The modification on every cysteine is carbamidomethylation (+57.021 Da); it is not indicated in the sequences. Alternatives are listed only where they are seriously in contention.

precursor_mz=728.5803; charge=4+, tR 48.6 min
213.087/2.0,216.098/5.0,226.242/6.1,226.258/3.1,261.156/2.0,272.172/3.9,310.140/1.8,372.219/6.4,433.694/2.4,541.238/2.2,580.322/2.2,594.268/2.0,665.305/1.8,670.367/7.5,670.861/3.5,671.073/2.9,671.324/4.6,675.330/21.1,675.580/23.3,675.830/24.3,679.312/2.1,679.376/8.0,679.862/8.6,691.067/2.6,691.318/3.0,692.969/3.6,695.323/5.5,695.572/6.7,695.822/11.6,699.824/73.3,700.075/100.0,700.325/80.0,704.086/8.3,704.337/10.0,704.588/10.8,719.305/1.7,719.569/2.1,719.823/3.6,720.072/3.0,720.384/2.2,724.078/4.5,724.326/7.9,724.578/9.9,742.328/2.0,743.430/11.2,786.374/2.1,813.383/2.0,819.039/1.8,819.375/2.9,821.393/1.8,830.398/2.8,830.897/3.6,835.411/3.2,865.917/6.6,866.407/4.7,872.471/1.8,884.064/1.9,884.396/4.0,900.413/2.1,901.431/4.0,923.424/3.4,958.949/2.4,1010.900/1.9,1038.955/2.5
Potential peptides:
#1 DPPFHAVAPASNSHTSSAAAESTHS(+79.97)INK (confidence 80%)
#2 DPPFHAVAPASNSHTSSAAAES(+79.97)THSINK (confidence 5%)
Annotated peaks for the leading candidate:
261.156,y2
541.238,y4
433.694,y7^2
742.328,y14^2
1038.955,y20^2
692.969,y20^3
819.039,y24^3
900.413,y26^3
699.824,y27^4
213.087,b2
310.140,b3
594.268,b5
665.305,b6
835.411,b8
923.424,b19^2
958.949,b20^2
884.396,b26^3
580.322,y5-H3PO4
704.086,parent-H3PO4^4
724.078,parent-H2O^4
724.326,parent-NH3^4
700.075,y27^4+i
700.325,y27^4+2i
704.337,parent-H3PO4^4+i
704.588,parent-H3PO4^4+2i
724.578,parent-NH3^4+i
819.375,y24^3+i

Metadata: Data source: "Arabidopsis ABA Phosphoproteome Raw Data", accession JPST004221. The biological material was derived from Arabidopsis thaliana. Experimental condition: strain: Col-0; genotype: wild type; material: root; treatment: abscisic acid (ABA); dose: 50 µM; time: 0 min; extract: phosphopeptide enrichment (HAMMOC). Proteolytic enzyme: trypsin. Recorded with HCD fragmentation (instrument: Q Exactive).